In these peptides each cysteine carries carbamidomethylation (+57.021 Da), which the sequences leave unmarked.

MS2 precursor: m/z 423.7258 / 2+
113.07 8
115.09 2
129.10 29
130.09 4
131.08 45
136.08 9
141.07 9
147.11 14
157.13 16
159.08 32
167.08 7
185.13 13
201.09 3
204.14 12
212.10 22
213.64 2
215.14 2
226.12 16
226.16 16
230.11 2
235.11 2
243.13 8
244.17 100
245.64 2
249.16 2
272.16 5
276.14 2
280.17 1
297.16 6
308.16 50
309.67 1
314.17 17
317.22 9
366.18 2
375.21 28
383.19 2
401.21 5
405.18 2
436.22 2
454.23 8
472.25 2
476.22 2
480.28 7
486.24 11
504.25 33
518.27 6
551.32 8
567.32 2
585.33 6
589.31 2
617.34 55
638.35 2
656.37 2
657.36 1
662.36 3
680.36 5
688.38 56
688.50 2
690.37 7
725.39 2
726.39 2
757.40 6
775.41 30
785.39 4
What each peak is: 244.17 -> y_2+, 688.38 -> y_6+, 617.34 -> y_5+, 131.08 -> a_2+, 504.25 -> y_4+, 159.08 -> b_2+, 775.41 -> y_7+, 129.10 -> y_1-H2O+, 375.21 -> y_3+, 212.10 -> b_3-H2O+, 314.17 -> internal ALE, 226.16 -> y_2-H2O+, 157.13 -> internal AL-CO, 147.11 -> y_1+, 185.13 -> internal AL, 486.24 -> y_4-H2O+, 141.07 -> b_2-H2O+, 454.23 -> b_5-H2O+, 243.13 -> internal LE, 757.40 -> y_7-H2O+, 401.21 -> internal SALE, 272.16 -> internal SAL, 130.09 -> y_1-NH3+, 230.11 -> b_3+, 472.25 -> b_5+, 215.14 -> internal LE-CO
Sequence: ASALEMPK (almost certain)
Mods: none
Molecular formula: C36H63N9O12S
Precursor mass error: +6.3 ppm
Cleavages seen: 7 of 7
Protein match: Ethanolamine kinase 2 (ETNK2, Q9NVF9)
Protein positions: 379-386
Protein's organism: Homo sapiens
Measured neutral mass: 845.437 Da
Order not shown by the fragments: none

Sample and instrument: The sample derives from Homo sapiens. The spectra were recorded with HCD fragmentation.